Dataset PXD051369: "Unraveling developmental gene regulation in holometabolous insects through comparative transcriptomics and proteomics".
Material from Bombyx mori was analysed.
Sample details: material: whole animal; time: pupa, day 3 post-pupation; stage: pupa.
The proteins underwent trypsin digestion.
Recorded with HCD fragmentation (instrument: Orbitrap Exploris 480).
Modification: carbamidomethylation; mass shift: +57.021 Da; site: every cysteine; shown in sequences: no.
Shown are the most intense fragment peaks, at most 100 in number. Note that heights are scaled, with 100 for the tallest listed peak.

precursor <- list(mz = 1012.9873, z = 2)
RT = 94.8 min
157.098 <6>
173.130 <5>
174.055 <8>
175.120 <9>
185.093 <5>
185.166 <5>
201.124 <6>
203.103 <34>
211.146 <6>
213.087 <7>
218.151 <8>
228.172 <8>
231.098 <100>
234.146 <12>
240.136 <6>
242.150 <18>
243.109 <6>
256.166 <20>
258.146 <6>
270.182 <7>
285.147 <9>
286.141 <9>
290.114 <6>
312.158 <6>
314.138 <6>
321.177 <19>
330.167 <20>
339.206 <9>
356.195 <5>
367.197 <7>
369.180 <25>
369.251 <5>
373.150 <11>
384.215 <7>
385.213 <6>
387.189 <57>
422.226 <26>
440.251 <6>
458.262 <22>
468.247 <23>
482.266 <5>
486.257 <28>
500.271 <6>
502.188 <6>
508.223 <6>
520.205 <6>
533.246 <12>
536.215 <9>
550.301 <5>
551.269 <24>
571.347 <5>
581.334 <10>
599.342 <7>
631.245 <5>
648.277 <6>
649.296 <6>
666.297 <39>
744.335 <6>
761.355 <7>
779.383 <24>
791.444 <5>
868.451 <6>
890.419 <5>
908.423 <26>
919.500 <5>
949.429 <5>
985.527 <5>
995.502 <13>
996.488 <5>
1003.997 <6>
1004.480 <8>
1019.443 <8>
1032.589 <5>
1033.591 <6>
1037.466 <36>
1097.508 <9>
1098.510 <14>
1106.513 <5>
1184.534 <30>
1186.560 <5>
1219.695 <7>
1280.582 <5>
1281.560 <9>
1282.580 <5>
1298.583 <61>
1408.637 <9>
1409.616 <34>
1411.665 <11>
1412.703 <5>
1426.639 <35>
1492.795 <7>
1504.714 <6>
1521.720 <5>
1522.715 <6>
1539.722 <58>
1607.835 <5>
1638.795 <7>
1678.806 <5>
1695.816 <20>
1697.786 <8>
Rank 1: TEVGVLQNFEEIDETSSK, 0.99
Modifications: none | Calculated mass: 2023.9586 Da | Error: +0.7 ppm | Explained intensity: 71% | Bonds covered: 15 of 17 | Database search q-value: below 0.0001 | Measured neutral mass: 2023.960 Da | Order taken from the database: T1-E2, S17-K18
Ion assignments: y2 at 234.146 | y3 at 321.177 | y4 at 422.226 | y5 at 551.269 | y6 at 666.297 | y7 at 779.383 | y8 at 908.423 | y9 at 1037.466 | y10 at 1184.534 | y11 at 1298.583 | y12 at 1426.639 | y13 at 1539.722 | y14 at 1638.795 | y15 at 1695.816 | b2 at 231.098 | b3 at 330.167 | b4 at 387.189 | b5 at 486.257 | b6 at 599.342 | y8-H2O at 890.419 | y11-NH3 at 1281.560 | y12-H2O at 1408.637 | y12-NH3 at 1409.616 | y13-H2O at 1521.720 | b2-H2O at 213.087 | b3-H2O at 312.158 | b4-H2O at 369.180 | b5-H2O at 468.247 | b6-H2O at 581.334 | a2 at 203.103 | a5 at 458.262 | a6 at 571.347 | precursor-NH3++ at 1004.480 | int(VG) at 157.098 | int(LQ) at 242.150 | int(QN) at 243.109 | int(VGV) at 256.166 | int(GVL) at 270.182 | int(EVG) at 286.141 | int(LQN) at 356.195 | int(VGVL) at 369.251 | int(NFEE) at 520.205 | y13-H2O isotope at 1522.715